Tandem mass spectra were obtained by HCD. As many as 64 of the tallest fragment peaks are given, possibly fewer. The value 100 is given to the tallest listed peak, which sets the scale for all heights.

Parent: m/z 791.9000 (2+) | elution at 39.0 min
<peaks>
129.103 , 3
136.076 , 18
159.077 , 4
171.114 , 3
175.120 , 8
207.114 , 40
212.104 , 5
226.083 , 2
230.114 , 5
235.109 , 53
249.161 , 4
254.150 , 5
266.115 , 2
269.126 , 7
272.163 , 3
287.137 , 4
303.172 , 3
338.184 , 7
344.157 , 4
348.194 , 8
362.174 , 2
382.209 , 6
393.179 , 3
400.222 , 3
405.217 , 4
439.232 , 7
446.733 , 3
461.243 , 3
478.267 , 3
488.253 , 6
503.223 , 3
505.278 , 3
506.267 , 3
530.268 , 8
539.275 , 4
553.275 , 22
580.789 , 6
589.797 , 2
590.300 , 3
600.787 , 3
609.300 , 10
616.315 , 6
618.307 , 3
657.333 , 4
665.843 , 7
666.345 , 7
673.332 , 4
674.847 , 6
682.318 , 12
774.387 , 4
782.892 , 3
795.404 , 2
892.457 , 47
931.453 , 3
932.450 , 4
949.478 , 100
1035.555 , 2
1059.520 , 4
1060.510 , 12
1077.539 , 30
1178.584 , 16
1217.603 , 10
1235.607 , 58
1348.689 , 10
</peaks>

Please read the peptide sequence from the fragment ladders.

Precursor m/z 791.9000 at 2+ works out to 1581.785 Da neutral mass.

y series, C-terminal end first, starting from the mass of water plus a proton (19.018):
y1 175.120: +156.102 = R
y2 338.184: +163.064 = Y
y3 439.232: +101.048 = T
y4 553.275: +114.043 = N
y5 682.318: +129.043 = E
y6 795.404: +113.086 = L/I
y7 892.457: +97.053 = P
y8 949.478: +57.021 = G
y9 1077.539: +128.061 = Q
y10 1178.584: +101.045 = T
y11 1235.607: +57.023 = G
y12 1348.689: +113.082 = L/I
Beyond the last y ion, up to the whole peptide (MH+): 234.10 = possibly A + Y, or F + S, or H + P

b ions read from the N-terminal end; the starting point is a proton (1.007):
b2 235.109: +234.102 = possibly A + Y, or F + S, or H + P
b3 348.194: +113.085 = L/I
b4 405.217: +57.023 = G
b5 506.267: +101.050 = T

Partial sequence: [234.102 Da]LGTQGPLENTYR. L stands for leucine or isoleucine, which have the same mass.

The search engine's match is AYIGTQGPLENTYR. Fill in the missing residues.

234.102: AY, 234.100 by calculation
Its calculated mass is 1581.779 Da, and the precursor gives 1581.785.

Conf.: 99%
Annotation: imm. Y (136.076), int GT (159.077), int IG (171.114), y1 (175.120), a2 (207.114), int TQ-H2O (212.104), int TQ (230.114), b2 (235.109), int IGT-H2O (254.150), int GTQ-H2O (269.126), int IGT (272.163), int GTQ (287.137), y2 (338.184), int GTQG (344.157), b3 (348.194), int IGTQ (400.222), b4 (405.217), y3 (439.232), y7²⁺ (446.733), a5 (478.267), b5-H2O (488.253), b5 (506.267), y9-H2O²⁺ (530.268), y9²⁺ (539.275), y4 (553.275), y10-H2O²⁺ (580.789), y10²⁺ (589.797), y10²⁺ isotope (590.300), y11-H2O²⁺ (609.300), b6-H2O (616.315), y11²⁺ (618.307), y12-H2O²⁺ (665.843), y12-H2O²⁺ isotope (666.345), b7-H2O (673.332), y12²⁺ (674.847), y5 (682.318), prec-H2O²⁺ (782.892), y6 (795.404), y7 (892.457), y8-NH3 (932.450), y8 (949.478), y9-H2O (1059.520), y9-NH3 (1060.510), y9 (1077.539), y10 (1178.584), y11-H2O (1217.603), y11 (1235.607), y12 (1348.689)